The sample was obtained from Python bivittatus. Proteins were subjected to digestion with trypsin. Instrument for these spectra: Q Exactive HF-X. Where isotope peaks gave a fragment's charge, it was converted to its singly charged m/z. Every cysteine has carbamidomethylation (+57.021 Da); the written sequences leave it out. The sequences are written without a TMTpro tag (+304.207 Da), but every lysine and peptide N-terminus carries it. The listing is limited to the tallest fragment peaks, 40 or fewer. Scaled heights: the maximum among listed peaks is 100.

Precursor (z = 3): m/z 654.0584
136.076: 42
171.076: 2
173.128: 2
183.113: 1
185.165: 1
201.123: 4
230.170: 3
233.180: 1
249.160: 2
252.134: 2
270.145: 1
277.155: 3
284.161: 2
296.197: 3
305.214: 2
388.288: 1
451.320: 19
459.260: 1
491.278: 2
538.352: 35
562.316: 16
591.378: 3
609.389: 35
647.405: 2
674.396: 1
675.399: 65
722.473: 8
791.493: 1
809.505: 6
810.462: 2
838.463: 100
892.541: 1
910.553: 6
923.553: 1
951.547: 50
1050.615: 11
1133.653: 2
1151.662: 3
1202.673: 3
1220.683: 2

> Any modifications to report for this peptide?
No, nothing to report.

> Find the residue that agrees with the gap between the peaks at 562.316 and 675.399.
Here the gap is 113.083, a match for leucine or isoleucine (L/I) with its residue mass of 113.084.

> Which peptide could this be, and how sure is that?
DAAIYLVTSLASK, confident, 99%

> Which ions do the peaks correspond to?
838.463 = b5, 675.399 = b4, 951.547 = b6, 136.076 = immonium Y, 538.352 = y2, 609.389 = y3, 451.320 = y1, 562.316 = b3, 1050.615 = b7, 722.473 = y4, 910.553 = y6, 809.505 = y5, 201.123 = VT internal, 1151.662 = b8, 591.378 = y3-H2O, 277.155 = IY internal, 305.214 = cleaved tag, 1133.653 = b8-H2O, 173.128 = VT-CO internal, 491.278 = b2, 1220.683 = b9-H2O, 647.405 = a4, 810.462 = a5, 249.160 = IY-CO internal, 892.541 = y6-H2O, 183.113 = VT-H2O internal, 791.493 = y5-H2O, 923.553 = a6

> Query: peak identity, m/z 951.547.
That peak, m/z 951.547, is b6: the first 6 residues (DAAIYL), charge 1+.

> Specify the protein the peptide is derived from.
Exportin-2 (CSE1L, A0A9F2R7D5), residues 93 to 105.

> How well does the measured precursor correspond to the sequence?
Calc. m/z 654.0585, error -0.2 ppm.